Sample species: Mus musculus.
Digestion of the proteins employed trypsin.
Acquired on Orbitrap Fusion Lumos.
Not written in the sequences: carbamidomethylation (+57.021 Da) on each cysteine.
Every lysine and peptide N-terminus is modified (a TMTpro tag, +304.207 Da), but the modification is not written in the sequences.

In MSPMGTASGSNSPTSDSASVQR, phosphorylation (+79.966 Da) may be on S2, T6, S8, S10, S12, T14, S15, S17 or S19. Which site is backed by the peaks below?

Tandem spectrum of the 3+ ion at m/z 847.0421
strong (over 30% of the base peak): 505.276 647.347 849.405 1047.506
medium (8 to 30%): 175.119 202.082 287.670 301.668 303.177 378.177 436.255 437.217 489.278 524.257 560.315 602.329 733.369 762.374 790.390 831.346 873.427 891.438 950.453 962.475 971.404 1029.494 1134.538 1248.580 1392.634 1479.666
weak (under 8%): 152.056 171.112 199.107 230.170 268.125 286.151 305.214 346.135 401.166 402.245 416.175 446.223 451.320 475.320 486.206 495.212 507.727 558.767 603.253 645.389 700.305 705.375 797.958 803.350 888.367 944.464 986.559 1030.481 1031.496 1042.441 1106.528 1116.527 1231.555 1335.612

The site of modification is S2; the peptide is MS[Phospho]PMGTASGSNSPTSDSASVQR. There is a fit between b2 at 603.253, b4 at 831.346 and b5 at 888.367 and S2, and none between b2 at 603.253, b4 at 831.346 and b5 at 888.367 and T6. The signal assigned to b2 at 603.253, b4 at 831.346 and y15 at 1479.666 is compatible with S2 and not with S8. b4 at 831.346, y14 at 1392.634 and y15 at 1479.666 can be explained by S2 but not by S10.

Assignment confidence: 99%
Ions assigned: {"171.112": "internal PT-CO", "175.119": "y1", "199.107": "internal PT", "202.082": "internal SN", "286.151": "y2-NH3", "303.177": "y2", "305.214": "tag ion", "346.135": "internal SGSN", "401.166": "internal PTSD", "402.245": "y3", "436.255": "b1", "489.278": "y4", "505.276": "b2-H3PO4", "524.257": "y10^2", "558.767": "y11-H2O^2", "560.315": "y5", "602.329": "b3-H3PO4", "603.253": "b2", "647.347": "y6", "700.305": "b3", "733.369": "b4-H3PO4", "762.374": "y7", "790.390": "b5-H3PO4", "803.350": "a4", "831.346": "b4", "849.405": "y8", "888.367": "b5", "891.438": "b6-H3PO4", "950.453": "y9", "962.475": "b7-H3PO4", "971.404": "b6-H2O", "1029.494": "y10-H2O", "1030.481": "y10-NH3", "1042.441": "b7-H2O", "1047.506": "y10", "1106.528": "b9-H3PO4", "1116.527": "y11-H2O", "1134.538": "y11", "1231.555": "y12-NH3", "1248.580": "y12", "1335.612": "y13", "1392.634": "y14", "1479.666": "y15"}